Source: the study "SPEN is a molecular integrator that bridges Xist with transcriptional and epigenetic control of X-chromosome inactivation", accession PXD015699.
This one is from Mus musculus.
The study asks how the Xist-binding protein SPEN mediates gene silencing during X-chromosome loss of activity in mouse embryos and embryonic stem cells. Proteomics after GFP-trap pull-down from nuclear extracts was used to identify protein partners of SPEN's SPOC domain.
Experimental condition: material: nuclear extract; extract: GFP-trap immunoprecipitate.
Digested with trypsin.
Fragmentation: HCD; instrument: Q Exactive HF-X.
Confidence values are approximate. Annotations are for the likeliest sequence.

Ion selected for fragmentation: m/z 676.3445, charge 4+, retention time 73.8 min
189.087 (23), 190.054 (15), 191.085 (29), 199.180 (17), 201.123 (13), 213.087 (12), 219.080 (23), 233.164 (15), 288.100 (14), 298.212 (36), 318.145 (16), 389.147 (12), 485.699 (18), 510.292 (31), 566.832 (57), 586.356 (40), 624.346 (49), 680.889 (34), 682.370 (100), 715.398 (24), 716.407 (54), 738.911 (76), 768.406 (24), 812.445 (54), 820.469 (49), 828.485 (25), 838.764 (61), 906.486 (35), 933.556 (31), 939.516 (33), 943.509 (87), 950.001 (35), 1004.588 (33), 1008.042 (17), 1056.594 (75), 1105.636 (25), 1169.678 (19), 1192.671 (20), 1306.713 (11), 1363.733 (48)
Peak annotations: 189.09 -> b(2); 298.21 -> internal LAL; 510.29 -> y(9)++; 566.83 -> y(10)++; 624.35 -> y(11)++; 680.89 -> y(12)++; 716.41 -> y(13)++; 838.76 -> y(23)+++; 939.52 -> y(17)++; 1008.04 -> y(18)++
Candidates, best first:
- STPDGTEHGEFLALDLGGTNFRVLR - 90%
PTMs: none | Calculated mass: 2701.3460 Da | Bonds covered: 8 of 24 | Measured neutral mass: 2701.349 Da | Order taken from the database: S1-T2, P3-E7, G9-L12, G17-R25